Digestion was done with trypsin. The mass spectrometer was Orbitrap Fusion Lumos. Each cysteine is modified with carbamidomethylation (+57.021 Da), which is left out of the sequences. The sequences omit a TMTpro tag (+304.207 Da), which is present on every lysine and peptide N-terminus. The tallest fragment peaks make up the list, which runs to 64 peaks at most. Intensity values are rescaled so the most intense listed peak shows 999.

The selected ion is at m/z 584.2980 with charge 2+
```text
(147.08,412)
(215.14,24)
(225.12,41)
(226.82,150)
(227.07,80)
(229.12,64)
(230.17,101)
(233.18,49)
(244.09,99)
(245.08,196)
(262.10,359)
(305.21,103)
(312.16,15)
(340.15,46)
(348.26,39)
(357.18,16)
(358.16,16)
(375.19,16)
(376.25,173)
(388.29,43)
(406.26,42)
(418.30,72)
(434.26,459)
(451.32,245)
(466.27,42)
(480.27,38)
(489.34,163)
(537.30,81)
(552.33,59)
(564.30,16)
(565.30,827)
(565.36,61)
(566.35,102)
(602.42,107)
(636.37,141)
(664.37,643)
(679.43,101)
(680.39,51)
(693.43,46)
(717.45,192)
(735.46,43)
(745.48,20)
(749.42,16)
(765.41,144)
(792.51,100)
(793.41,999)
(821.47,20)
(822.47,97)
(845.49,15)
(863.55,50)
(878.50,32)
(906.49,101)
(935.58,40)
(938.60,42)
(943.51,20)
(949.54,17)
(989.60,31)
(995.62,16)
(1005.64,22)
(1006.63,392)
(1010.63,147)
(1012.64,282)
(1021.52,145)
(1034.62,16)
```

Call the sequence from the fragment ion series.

Given a precursor m/z of 584.2980 and a charge of 2+, the neutral mass equals 1166.581 Da.

Starting from water plus a proton (19.018), the y series reads from the C-terminus:
y1 147.08: +128.06 = Q
y2 262.10: +115.02 = D
y3 375.19: +113.09 = L/I
Difference between MH+ and the last y ion: 792.40 = residues not identified by this step

The b-ion series, read from the N-terminus, with a start of 1.007 (one proton):
b1 434.26: +433.25 = E with the terminal +304.21
b2 565.30: +131.04 = M
b3 664.37: +99.07 = V
b4 793.41: +129.04 = E
b5 906.49: +113.08 = L/I
b6 1021.52: +115.03 = D
Interval from the last b ion to the full peptide (MH+ less H2O): 128.06 = Q

Matched peptide: EMVELDQ. Calculated mass: 1166.581 Da. Telling L from I takes more than these masses.

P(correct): 99%
Identified fragments: y1 147.08 | int(VE) 229.12 | y2-H2O 244.09 | y2-NH3 245.08 | y2 262.10 | cleaved tag 305.21 | y3-H2O 357.18 | y3-NH3 358.16 | y3 375.19 | a1 406.26 | b1 434.26 | a2 537.30 | b2 565.30 | a3 636.37 | b3 664.37 | a4 765.41 | b4 793.41 | a5 878.50 | b5 906.49 | b6 1021.52